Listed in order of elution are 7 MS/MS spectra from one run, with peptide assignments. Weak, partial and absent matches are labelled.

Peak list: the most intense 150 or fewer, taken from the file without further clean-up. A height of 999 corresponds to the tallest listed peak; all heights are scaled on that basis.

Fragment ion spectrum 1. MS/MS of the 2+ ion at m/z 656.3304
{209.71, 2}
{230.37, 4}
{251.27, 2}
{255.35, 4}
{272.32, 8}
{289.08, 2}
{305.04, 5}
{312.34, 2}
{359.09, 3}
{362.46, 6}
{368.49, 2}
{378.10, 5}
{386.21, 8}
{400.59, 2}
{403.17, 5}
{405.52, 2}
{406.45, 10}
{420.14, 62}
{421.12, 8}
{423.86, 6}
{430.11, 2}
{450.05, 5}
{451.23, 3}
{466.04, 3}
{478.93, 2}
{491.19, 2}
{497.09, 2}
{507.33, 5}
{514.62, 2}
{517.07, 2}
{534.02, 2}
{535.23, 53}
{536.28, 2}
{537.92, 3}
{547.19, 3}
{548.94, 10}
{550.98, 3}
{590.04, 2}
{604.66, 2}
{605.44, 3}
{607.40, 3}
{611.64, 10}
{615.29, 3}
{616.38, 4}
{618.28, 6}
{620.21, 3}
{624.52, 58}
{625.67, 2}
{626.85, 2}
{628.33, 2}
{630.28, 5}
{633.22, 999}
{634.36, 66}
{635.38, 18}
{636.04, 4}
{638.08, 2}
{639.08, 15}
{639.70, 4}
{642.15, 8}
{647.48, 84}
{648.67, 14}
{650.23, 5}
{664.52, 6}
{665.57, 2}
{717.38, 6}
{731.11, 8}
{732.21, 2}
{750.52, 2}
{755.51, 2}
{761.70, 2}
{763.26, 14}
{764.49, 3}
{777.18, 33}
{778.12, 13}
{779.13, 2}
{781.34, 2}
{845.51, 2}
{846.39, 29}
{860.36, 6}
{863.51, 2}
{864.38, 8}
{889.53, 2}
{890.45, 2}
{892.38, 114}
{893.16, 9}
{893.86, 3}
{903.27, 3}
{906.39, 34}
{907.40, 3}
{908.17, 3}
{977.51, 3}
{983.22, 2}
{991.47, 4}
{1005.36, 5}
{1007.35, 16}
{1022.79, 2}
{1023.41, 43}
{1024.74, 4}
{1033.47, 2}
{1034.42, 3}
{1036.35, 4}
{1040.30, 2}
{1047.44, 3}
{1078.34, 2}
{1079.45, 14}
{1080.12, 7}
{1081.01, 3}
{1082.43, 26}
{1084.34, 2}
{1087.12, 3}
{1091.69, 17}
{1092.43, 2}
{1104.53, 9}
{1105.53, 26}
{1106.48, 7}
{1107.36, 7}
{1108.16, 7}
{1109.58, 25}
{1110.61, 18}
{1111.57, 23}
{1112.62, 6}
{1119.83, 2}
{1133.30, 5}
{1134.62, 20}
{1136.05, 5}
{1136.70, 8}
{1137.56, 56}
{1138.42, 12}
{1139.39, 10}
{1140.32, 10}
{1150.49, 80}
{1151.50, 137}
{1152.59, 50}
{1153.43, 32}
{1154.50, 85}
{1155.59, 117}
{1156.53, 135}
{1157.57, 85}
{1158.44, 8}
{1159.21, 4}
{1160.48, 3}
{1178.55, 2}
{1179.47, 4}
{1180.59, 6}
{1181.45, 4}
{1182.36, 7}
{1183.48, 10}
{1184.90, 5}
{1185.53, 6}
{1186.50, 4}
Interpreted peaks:
y3+	420.14
y6+	777.18
y7+	906.39
b2+	535.23
b5+	892.38
b6+	1023.41
b7+	1137.56
a7+	1109.58
prec-H2O++	647.48
y3+ M+1	421.12
b2+ M+1	536.28
y6+ M+1	778.12
y7+ M+1	907.40
b7+ M+1	1138.42
Peptide: (tmtpro)-TEIS(fo)EMNR - 40%; else none of these - 60%

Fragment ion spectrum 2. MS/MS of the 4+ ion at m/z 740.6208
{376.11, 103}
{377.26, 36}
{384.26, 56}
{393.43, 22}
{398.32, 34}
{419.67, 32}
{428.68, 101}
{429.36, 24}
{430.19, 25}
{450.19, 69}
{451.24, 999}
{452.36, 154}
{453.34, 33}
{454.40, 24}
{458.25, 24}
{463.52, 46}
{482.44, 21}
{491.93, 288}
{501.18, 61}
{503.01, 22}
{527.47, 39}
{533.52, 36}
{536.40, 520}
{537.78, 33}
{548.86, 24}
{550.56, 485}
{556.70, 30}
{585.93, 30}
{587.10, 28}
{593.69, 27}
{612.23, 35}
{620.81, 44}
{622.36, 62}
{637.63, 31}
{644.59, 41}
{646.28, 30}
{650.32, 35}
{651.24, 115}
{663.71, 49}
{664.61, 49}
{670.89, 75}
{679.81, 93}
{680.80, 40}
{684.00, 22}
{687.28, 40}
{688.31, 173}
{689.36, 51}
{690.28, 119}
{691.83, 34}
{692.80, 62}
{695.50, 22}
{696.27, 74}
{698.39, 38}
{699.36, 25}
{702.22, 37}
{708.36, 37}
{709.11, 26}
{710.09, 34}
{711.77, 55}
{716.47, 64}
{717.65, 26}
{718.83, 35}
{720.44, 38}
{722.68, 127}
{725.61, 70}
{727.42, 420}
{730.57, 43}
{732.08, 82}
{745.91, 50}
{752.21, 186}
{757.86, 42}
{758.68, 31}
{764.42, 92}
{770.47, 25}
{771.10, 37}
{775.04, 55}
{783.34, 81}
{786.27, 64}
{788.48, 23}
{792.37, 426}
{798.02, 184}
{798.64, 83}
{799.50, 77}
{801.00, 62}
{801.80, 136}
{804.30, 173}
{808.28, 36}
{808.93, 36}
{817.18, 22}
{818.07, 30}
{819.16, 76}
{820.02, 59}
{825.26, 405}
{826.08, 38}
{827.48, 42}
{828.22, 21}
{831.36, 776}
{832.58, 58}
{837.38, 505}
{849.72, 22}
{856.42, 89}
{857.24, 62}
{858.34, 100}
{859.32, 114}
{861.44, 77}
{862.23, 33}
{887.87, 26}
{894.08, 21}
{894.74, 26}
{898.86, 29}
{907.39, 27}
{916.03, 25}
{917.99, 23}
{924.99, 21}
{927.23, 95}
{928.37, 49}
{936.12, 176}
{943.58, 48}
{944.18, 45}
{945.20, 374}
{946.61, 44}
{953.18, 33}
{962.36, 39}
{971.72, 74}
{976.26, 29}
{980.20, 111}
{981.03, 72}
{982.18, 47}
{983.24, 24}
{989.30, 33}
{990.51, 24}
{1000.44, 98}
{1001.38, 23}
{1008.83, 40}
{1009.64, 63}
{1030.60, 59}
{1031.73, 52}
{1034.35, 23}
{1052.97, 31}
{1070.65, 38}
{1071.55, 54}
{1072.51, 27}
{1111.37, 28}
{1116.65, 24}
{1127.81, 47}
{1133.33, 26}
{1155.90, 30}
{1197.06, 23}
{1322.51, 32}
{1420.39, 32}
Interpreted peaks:
y1+	451.24
y2+	550.56
y3+	651.24
y13++	801.80
y14++	859.32
y16++	945.20
y17++	980.20
b1+	376.11
b4+	688.31
b6+	856.42
b6++	428.68
b8+	1000.44
b9+	1071.55
b9++	536.40
b12++	679.81
b14++	752.21
y13-H2O++	792.37
y16-H2O++	936.12
b1+ M+1	377.26
y1+ M+1	452.36
b4+ M+1	689.36
b6+ M+1	857.24
b8+ M+1	1001.38
b9+ M+1	1072.51
Peptide: (tmtpro)-APNTPASGAN(deam)GDGSMSQTQSGSTVK(tmtpro) - 90%

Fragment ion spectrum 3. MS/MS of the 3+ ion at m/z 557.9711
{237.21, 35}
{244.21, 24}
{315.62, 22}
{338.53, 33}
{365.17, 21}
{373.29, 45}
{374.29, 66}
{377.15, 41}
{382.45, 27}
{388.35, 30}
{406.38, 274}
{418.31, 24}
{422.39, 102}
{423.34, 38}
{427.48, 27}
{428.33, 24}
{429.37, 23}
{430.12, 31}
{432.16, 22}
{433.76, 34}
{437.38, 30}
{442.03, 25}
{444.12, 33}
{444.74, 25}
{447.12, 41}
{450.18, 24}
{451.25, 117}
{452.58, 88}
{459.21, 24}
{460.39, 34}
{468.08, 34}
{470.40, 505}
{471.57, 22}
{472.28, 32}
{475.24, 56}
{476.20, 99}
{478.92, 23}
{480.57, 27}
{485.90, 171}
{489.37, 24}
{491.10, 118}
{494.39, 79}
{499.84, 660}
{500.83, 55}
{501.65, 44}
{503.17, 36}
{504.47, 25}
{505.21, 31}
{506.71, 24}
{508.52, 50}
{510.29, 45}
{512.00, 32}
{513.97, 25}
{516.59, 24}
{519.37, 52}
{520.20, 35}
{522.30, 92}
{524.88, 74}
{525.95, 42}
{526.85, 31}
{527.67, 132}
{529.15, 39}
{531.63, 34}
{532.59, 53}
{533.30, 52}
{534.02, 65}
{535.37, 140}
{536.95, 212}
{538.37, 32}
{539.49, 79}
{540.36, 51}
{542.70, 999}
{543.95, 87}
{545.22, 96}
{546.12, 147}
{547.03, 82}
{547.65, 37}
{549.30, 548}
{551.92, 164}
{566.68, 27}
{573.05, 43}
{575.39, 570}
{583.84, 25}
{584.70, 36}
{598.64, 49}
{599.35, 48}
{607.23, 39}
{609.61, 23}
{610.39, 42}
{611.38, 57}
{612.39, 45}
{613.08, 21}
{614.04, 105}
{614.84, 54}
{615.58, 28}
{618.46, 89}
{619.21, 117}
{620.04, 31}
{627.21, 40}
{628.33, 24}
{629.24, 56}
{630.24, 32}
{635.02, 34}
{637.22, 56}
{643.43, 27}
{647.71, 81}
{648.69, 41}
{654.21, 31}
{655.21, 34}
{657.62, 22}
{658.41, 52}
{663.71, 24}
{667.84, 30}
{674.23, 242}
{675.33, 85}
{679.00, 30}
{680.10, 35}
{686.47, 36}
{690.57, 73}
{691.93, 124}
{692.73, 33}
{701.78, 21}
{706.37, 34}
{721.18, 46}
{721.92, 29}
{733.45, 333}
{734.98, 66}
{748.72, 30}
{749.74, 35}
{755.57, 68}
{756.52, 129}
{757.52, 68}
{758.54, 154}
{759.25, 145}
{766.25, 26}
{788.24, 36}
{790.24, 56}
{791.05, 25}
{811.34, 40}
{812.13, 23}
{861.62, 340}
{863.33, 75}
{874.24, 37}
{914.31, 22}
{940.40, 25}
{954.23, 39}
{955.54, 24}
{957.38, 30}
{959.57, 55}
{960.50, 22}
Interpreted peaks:
y4+	476.20
y5+	575.39
y6+	674.23
y7++	406.38
y9++	470.40
y10++	527.67
b1+	418.31
b2+	489.37
b3+	618.46
b4+	733.45
b6+	861.62
b7++	499.84
b8++	549.30
b11++	691.93
b6-H2O++	422.39
b7-H2O++	491.10
y6+ M+1	675.33
Peptide: (tmtpro)-LAEDGAHVVVSS(fo)R - 75%; else (tmtpro)-LAEDGAHVVVS(fo)SR - 15%
Localization is not certain.

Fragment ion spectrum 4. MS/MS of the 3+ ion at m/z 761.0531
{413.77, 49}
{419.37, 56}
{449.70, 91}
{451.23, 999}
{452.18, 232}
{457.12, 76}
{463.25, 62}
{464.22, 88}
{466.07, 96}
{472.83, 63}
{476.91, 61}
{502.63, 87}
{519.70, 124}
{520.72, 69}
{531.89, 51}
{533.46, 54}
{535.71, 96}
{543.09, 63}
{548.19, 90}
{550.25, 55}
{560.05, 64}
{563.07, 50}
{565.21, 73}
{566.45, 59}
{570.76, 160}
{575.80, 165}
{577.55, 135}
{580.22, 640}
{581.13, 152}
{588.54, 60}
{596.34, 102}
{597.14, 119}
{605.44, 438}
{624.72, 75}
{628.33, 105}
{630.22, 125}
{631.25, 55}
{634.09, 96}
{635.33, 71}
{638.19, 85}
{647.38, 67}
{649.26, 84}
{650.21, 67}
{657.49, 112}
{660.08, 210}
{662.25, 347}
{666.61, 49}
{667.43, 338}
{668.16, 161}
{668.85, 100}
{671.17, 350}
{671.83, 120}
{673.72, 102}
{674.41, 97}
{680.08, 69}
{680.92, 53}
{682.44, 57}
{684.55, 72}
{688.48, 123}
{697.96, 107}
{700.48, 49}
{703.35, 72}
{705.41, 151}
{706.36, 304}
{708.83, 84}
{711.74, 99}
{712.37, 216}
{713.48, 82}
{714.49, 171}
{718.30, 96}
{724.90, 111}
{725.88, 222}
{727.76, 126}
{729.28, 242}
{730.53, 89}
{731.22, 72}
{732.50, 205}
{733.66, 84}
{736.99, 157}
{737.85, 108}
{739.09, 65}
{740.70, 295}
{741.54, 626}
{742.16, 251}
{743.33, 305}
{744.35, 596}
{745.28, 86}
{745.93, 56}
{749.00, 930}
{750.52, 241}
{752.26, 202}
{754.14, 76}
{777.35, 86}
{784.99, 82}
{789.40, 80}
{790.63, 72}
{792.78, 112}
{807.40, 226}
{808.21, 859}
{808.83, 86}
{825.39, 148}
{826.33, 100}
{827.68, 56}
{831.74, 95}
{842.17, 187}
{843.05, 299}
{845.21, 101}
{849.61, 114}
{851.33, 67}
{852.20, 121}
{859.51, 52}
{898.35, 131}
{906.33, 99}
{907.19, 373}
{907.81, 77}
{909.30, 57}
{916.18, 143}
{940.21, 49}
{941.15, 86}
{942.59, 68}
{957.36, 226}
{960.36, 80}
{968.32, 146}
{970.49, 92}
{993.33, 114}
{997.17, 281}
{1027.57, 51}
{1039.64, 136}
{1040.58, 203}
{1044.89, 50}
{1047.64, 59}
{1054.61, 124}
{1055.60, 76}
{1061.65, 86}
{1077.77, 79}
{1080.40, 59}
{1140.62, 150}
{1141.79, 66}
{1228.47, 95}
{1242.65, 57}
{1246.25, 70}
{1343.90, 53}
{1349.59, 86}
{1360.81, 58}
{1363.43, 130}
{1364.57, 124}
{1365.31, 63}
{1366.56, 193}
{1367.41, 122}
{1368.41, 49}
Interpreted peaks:
y1+	451.23
y2+	580.22
y3+	667.43
y5+	825.39
y8+	1054.61
y10+	1242.65
y11++	657.49
y14++	792.78
y17++	960.36
b2+	463.25
b3+	550.25
b7+	968.32
b9+	1140.62
b9++	570.76
b12++	671.17
b10-H2O++	605.44
b12-H2O++	662.25
y1+ M+1	452.18
y2+ M+1	581.13
y8+ M+1	1055.60
b9+ M+1	1141.79
Peptide: (tmtpro)-GTSFEAAATSGGS(fo)ASSEK(tmtpro) - 65%; else (tmtpro)-GTSFEAAATSGGSAS(fo)SEK(tmtpro) - 10%; else (tmtpro)-GTSFEAAATS(fo)GGSASSEK(tmtpro) - 10%
Localization is not certain.

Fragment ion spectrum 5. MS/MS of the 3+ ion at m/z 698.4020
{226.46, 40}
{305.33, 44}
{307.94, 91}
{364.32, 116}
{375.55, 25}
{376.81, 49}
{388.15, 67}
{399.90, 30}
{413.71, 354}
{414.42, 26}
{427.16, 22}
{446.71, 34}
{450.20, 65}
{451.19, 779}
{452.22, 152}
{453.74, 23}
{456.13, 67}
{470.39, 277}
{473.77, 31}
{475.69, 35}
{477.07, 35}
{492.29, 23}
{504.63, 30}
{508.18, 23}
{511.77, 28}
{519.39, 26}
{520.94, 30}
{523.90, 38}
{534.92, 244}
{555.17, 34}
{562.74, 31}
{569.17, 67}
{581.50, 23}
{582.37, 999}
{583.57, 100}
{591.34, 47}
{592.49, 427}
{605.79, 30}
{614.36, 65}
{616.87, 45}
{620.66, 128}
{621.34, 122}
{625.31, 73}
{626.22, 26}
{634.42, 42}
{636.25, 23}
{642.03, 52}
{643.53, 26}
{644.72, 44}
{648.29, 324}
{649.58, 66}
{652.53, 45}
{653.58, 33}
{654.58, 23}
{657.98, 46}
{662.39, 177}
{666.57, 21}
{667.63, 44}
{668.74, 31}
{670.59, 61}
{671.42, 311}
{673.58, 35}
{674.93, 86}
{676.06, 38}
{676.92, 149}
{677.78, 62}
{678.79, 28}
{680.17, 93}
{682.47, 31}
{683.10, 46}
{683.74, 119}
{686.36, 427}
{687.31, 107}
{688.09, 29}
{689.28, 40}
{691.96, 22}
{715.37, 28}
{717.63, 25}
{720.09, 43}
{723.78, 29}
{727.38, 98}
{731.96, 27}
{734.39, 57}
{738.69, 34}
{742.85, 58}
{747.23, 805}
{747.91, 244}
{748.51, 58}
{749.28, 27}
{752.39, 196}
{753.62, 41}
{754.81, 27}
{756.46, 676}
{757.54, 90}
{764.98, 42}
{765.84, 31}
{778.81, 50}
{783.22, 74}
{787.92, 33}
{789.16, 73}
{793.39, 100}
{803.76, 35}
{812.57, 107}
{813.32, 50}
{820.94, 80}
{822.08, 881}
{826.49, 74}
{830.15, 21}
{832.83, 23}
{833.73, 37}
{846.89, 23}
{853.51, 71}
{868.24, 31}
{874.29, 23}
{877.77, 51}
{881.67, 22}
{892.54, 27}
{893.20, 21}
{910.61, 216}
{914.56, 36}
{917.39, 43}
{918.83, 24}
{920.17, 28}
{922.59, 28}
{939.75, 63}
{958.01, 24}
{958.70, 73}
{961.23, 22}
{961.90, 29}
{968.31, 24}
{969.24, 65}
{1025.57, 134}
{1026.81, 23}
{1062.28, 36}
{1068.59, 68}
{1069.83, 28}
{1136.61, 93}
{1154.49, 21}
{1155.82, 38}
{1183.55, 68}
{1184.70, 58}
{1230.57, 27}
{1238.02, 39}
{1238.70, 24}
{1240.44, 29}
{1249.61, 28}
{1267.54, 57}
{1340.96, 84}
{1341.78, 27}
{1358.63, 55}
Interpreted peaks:
y1+	451.19
y2+	582.37
y3+	752.39
y4+	853.51
y5+	910.61
y6+	1025.57
y9++	683.74
b3+	614.36
b3++	307.94
b4+	727.38
b4++	364.32
b5+	826.49
b5++	413.71
b6++	470.39
b7+	1068.59
b7++	534.92
b8++	592.49
b9++	620.66
b10++	671.42
b11++	756.46
b12++	822.08
y7-H2O+	1136.61
y9-H2O++	674.93
b10-H2O++	662.39
b11-NH3++ or b11-H2O++	747.91
y1+ M+1	452.22
y2+ M+1	583.57
Peptide: (tmtpro)-TAHIVLEDGTK(ac)MK(tmtpro) - 90%

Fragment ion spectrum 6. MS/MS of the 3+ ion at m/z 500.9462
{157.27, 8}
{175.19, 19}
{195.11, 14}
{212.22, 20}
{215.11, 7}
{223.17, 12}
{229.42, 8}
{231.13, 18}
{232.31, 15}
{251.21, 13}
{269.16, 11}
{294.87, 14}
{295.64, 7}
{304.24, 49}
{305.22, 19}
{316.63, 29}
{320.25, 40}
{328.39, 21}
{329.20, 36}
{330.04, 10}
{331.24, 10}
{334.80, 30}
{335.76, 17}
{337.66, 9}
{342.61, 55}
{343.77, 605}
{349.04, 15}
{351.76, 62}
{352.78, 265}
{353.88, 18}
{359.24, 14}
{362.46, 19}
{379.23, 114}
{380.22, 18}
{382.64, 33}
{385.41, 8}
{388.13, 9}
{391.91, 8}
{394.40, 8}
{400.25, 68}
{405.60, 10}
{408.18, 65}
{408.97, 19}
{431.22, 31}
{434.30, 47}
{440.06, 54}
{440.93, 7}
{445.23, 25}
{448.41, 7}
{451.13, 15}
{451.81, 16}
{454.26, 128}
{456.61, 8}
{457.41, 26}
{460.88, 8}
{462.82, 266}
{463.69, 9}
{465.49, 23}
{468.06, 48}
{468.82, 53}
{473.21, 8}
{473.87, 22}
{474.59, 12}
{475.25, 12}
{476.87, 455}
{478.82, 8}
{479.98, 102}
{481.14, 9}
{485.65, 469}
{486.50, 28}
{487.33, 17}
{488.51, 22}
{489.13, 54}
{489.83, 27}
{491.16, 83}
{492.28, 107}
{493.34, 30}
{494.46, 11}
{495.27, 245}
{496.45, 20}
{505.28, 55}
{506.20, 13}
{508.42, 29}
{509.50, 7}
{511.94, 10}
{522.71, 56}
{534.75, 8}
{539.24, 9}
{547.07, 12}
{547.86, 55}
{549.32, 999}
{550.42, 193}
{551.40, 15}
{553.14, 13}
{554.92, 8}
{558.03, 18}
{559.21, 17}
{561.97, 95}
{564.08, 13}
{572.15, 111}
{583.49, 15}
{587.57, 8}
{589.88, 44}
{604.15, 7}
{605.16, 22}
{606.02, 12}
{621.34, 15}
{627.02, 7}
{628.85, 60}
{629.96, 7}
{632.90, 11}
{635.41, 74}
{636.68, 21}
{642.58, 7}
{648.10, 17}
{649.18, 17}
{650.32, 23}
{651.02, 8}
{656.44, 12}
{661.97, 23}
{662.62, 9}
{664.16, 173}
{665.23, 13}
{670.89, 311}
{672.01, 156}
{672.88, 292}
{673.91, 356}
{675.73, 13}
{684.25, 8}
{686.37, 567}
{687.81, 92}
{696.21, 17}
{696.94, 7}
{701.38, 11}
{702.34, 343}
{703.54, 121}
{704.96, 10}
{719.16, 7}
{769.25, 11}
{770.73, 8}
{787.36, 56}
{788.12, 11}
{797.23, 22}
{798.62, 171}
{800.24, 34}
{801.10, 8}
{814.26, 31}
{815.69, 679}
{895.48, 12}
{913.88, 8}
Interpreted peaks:
y3+	379.23
y4+	492.28
y5+	549.32
y6+	686.37
y6++	343.77
y7++	400.25
y8++	457.41
b1+	434.30
b2+	491.16
b4+	702.34
b6++	476.87
b7++	505.28
b8++	561.97
b9++	635.41
b10++	664.16
prec-H2O+++	495.27
y3+ M+1	380.22
y4+ M+1	493.34
y5+ M+1	550.42
b4+ M+1	703.54
Peptide: (tmtpro)-T(fo)GPNLHGLFGR - 90%

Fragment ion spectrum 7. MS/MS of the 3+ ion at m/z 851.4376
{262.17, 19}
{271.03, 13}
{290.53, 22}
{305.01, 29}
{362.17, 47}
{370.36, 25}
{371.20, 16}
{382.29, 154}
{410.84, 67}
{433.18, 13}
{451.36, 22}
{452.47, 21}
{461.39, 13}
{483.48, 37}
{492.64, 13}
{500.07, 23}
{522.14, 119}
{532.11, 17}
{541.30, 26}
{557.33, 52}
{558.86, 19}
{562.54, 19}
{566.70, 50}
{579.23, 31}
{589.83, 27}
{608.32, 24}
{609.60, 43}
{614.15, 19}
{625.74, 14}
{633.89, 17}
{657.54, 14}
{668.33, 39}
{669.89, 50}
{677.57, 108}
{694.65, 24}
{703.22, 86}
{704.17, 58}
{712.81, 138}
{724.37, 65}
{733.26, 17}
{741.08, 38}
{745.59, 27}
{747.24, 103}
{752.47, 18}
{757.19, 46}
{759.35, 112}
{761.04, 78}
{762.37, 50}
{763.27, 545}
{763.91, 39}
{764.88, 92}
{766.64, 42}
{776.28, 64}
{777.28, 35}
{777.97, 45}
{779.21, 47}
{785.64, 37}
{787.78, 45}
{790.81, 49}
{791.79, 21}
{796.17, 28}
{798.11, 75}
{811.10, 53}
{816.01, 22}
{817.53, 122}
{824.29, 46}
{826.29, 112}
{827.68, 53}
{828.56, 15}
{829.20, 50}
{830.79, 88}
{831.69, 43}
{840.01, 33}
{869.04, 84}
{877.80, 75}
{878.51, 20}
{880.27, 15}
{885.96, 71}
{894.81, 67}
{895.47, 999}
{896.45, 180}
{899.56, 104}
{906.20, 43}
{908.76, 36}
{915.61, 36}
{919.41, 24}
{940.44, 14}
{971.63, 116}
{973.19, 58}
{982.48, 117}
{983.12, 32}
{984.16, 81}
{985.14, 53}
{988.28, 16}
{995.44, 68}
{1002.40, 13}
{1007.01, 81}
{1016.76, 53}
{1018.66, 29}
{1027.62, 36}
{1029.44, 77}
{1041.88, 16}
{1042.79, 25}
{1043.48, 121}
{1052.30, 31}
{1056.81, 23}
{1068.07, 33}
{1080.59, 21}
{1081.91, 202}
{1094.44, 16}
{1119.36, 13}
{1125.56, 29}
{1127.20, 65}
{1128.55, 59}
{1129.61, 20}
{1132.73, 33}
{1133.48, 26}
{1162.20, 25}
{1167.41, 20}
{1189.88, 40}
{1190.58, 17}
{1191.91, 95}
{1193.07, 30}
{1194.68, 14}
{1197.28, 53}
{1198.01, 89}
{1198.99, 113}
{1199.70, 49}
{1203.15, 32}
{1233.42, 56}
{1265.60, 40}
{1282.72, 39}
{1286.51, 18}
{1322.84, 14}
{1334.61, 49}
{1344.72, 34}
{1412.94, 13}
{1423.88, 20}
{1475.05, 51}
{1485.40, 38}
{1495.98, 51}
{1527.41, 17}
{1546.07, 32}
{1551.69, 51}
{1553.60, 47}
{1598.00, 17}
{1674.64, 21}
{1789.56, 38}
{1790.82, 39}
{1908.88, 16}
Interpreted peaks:
y1+	451.36
y2+	522.14
y5+	763.27
y5++	382.29
y8+	1128.55
y9+	1199.70
y12++	785.64
b2+	557.33
b7+	1080.59
b9++	677.57
b10++	712.81
b13++	895.47
b11-H2O++	747.24
b16-H2O++	1007.01
y8+ M+1	1129.61
Peptide: (tmtpro)-HDPSLQ(deam)PWSASYDPGSAK(tmtpro) - 30%; else none of these - 70%

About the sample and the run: Origin (species): Mus musculus. Mouse liver proteins digested with trypsin, peptides labelled with TMTpro 16-plex, pooled 1:1 across channels, C18 SPE; Orbitrap Eclipse LC-MS with hrMS2, SPS-MS3 or RTS-MS3 acquisition, with or without FAIMS. Recorded for this sample: material: liver; mixed channels: liver from 8 mouse strains (129S1/SvImJ, A/J, C57BL/6J, CAST/EiJ, NOD/ShiLtJ, NZO/HlLtJ, PWK/PhJ, WSB/EiJ). Proteolytic enzyme: trypsin. Acquired on Orbitrap Eclipse with CID. Expect fragment mass errors of up to 0.5 m/z.